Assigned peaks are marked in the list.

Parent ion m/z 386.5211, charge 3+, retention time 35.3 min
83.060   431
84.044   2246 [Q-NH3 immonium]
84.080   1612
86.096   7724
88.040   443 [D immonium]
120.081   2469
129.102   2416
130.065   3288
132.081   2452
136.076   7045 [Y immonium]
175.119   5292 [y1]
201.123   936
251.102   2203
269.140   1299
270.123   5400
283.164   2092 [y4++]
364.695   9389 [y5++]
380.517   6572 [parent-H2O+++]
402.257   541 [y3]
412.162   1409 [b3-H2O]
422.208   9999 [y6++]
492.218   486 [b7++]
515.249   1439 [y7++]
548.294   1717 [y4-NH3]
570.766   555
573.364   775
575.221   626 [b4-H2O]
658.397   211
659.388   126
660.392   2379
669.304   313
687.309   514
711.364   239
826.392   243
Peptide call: QWDYYARR [99%]
Modifications: none
Molecular formula: C53H72N16O14
Monoisotopic mass: 1156.5414 Da
Error: +0.1 ppm
Intensity explained: 58%
Backbone bonds with an ion: 6 of 7
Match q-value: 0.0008
Precursor neutral mass: 1156.541 Da
Order not shown by the fragments: A6-R7

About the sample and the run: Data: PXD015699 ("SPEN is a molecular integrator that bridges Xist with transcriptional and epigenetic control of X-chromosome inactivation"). Taxonomy: Mus musculus. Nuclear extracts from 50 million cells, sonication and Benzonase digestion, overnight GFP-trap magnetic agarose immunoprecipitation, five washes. The sample: material: nuclear extract; extract: GFP-trap immunoprecipitate. Protein digestion was performed with trypsin. The spectra come from Q Exactive HF-X, and fragmentation was by HCD.